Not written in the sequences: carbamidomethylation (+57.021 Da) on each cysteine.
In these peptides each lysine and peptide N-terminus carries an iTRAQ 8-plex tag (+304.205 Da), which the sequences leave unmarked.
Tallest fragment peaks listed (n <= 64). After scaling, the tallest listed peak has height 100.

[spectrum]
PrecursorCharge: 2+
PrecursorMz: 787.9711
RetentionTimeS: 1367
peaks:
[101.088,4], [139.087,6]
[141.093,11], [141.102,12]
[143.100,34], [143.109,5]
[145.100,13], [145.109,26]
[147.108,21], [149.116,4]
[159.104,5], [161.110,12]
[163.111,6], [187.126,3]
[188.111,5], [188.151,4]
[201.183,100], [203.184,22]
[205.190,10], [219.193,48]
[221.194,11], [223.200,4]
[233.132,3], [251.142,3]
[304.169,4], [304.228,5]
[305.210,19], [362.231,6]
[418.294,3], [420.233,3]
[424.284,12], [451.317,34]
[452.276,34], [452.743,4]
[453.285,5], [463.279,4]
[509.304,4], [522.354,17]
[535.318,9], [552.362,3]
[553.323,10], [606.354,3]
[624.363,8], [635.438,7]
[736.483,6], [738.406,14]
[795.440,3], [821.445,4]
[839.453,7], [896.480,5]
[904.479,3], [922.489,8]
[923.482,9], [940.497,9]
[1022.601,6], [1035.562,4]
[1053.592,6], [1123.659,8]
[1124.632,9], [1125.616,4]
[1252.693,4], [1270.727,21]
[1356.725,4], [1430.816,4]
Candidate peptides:
- FTANTTLAK (confidence 0.99)
Modifications: only the fixed ones | Formula: C57[13C]14H119N17[15N]2O20 | Theoretical neutral mass: 1573.9289 Da | Error: -0.8 ppm | Matched intensity: 34% | Bond coverage: 8 of 8 | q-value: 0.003 | From protein: Ribulose bisphosphate carboxylase large chain (cbbL, B0JVL8) | Protein's organism: Microcystis aeruginosa | Measured neutral mass: 1573.928 Da | Cleavage: one end was not made by the enzyme
Annotated peaks:
| m/z | ion |
|---|---|
| 305.210 | tag ion |
| 424.284 | a1+ |
| 451.317 | y1+ |
| 452.276 | b1+ |
| 522.354 | y2+ |
| 535.318 | b2-H2O+ |
| 553.323 | b2+ |
| 606.354 | b3-H2O+ |
| 624.363 | b3+ |
| 635.438 | y3+ |
| 736.483 | y4+ |
| 738.406 | b4+ |
| 821.445 | b5-H2O+ |
| 839.453 | b5+ |
| 922.489 | b6-H2O+ |
| 923.482 | b6-NH3+ |
| 940.497 | b6+ |
| 1022.601 | y7+ |
| 1035.562 | b7-H2O+ |
| 1053.592 | b7+ |
| 1123.659 | y8+ |
| 1124.632 | b8+ |

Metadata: Source species: Microcystis aeruginosa. Recorded for this sample: strain: FACHB-905; material: cells; medium: BG-11 with varied phosphorus; time: 7 days; mixed conditions: phosphorus 5.4 mg/L (2 replicates), 0.054 mg/L (3 replicates), 0 mg/L (3 replicates); fraction: SCX fraction 6. The protease here was trypsin. Instrument and fragmentation method: Q Exactive HF, HCD.